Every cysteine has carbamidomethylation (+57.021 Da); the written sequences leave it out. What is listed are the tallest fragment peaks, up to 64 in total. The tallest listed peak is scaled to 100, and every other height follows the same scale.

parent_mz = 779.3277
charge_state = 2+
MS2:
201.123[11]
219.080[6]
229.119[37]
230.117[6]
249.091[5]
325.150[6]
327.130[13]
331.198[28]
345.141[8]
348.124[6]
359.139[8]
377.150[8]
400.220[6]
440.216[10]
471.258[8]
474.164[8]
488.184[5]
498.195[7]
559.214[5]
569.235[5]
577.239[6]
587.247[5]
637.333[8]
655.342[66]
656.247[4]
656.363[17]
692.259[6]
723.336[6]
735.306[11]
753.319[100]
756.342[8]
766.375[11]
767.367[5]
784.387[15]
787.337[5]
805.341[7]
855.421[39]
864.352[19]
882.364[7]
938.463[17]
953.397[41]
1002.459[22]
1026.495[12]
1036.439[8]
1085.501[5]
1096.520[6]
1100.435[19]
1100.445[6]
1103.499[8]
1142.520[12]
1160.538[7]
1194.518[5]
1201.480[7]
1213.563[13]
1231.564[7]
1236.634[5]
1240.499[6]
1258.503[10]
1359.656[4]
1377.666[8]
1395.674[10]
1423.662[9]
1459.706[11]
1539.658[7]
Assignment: IDAGTM(ox)AEPSAS(ph)PSK (highly likely)
Elemental formula: C60H101N16O28PS | Monoisotopic mass: 1556.6430 Da | Mass error: -1.4 ppm | Protein's organism: Homo sapiens | Residues the ladder does not order: I1-D2, P9-S10, P13-K15
Fragment assignments: 201.123 = a2 | 219.080 = int. M(ox)A | 229.119 = b2 | 249.091 = int. TM(ox) | 331.198 = y3 | 345.141 = int. DAGT | 348.124 = int. M(ox)AE | 377.150 = int. AGTM(ox) | 400.220 = y4-H3PO4 | 440.216 = b5-H2O | 471.258 = y5-H3PO4 | 498.195 = y4 | 569.235 = y5 | 587.247 = b6-H2O | 655.342 = y7-H3PO4 | 735.306 = y7-H2O | 753.319 = y7 | 784.387 = y8-H3PO4 | 787.337 = b8-H2O | 805.341 = b8 | 855.421 = y9-H3PO4 | 864.352 = y8-H2O | 882.364 = y8 | 953.397 = y9 | 1002.459 = y10-H3PO4 | 1036.439 = y10-CH4SO | 1100.435 = y10 | 1103.499 = y11-H3PO4 | 1160.538 = y12-H3PO4 | 1201.480 = y11 | 1231.564 = y13-H3PO4 | 1240.499 = y12-H2O | 1258.503 = y12

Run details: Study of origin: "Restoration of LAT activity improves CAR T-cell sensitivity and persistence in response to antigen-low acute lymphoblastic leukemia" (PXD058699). Taxon: Homo sapiens. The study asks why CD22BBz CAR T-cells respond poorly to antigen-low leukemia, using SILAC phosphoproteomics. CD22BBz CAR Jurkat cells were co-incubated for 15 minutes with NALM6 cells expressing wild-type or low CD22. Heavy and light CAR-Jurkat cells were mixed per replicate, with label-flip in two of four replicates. enzyme=trypsin. Instrument: Q Exactive HF-X. Multiply charged fragments may be listed at their singly charged m/z, since the data were charge-deconvoluted.